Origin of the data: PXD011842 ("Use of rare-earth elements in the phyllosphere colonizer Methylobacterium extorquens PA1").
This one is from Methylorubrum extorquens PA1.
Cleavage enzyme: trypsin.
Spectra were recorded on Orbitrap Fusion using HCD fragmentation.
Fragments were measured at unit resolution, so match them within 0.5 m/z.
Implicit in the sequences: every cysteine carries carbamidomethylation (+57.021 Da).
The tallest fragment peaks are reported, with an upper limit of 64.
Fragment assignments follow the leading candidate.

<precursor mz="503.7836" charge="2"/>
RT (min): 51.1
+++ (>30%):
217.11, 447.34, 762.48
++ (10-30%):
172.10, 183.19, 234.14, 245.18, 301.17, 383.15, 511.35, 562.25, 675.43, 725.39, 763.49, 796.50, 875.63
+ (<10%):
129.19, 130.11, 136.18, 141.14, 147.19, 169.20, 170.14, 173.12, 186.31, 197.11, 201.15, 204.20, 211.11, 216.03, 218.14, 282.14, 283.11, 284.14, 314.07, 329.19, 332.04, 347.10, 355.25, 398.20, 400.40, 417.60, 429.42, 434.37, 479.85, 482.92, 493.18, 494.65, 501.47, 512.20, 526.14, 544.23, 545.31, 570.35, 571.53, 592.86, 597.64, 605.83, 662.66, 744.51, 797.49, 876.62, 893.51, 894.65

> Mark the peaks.
y1 +K at 147.19 | y2 +S at 234.14 | y4 +SL at 434.37 | y5 +Q at 562.25 | y6 +I at 675.43 | y7 +S at 762.48 | y8 +L at 875.63 | b2 +ML at 245.18 | y1-H2O at 129.19 | y7-H2O at 744.51 | b3-H2O at 314.07 | a2 at 217.11 | y7 iso1 at 763.49 | y8 iso1 at 876.62

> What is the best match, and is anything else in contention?
MLSIQSLSK
Confidence: confident

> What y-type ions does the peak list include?
y1, y2, y4, y5, y6, y7 and y8.

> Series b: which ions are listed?
b2.